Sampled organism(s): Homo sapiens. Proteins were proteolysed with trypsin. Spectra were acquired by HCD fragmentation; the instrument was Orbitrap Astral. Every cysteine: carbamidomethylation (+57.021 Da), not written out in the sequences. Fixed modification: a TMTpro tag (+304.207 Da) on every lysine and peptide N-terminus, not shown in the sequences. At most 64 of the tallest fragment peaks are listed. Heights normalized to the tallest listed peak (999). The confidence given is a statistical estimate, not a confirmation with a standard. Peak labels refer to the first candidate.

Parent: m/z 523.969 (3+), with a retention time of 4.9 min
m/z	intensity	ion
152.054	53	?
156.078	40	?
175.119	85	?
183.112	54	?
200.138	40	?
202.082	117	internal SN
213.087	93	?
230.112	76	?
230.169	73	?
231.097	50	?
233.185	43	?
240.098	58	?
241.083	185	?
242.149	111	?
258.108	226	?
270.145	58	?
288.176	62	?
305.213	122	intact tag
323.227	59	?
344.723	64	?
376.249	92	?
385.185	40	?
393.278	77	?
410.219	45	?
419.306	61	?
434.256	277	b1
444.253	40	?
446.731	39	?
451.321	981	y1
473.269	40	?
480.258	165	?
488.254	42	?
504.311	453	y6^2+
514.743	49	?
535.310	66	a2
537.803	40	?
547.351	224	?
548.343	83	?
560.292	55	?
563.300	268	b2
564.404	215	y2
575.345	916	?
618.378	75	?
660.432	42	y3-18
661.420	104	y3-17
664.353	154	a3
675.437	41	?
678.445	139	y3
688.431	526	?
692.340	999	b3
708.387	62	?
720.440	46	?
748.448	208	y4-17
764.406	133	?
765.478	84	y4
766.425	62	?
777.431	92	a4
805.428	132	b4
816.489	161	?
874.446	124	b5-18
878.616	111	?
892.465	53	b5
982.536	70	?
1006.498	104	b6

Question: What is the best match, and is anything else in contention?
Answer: EEEISNLK
Conf.: high, 99%

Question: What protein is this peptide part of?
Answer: Rho-associated protein kinase 1 (ROCK1, Q13464), residues 978 to 985.

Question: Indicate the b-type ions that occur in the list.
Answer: b1, b2, b3, b4, b5 and b6.

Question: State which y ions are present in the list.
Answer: y1, y2, y3, y4 and y6.

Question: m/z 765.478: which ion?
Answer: That peak, m/z 765.478, is y4: the last 4 residues (SNLK), charge 1+.